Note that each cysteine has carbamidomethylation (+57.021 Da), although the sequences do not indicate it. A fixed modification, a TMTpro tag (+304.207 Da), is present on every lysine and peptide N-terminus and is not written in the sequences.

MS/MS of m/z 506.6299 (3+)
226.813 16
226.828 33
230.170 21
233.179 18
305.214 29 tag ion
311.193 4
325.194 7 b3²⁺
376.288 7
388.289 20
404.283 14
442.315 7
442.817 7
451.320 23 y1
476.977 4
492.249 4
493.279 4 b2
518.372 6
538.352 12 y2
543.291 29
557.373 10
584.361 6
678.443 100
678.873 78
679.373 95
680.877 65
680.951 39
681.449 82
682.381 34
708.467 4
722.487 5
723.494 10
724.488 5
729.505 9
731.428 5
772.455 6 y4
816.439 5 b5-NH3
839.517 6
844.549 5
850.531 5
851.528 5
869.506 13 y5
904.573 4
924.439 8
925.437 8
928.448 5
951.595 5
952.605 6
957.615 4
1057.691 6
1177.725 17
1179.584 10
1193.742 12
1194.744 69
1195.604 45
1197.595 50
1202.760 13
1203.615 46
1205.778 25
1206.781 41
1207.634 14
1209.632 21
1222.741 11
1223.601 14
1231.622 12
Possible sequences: {"GMRPSFSK": "probable, 90%"}
Modified residues: only the fixed ones
Calculated monoisotopic mass: 1516.8681 Da
Precursor mass error: -0.2 ppm
Matched intensity: 8%
Cleavages seen: 5 of 7
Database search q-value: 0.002
Precursor neutral mass: 1516.868 Da
Order not shown by the fragments: G1-M2, S5-F6

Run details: Protease for the digest: trypsin. The instrument was Orbitrap Fusion Lumos.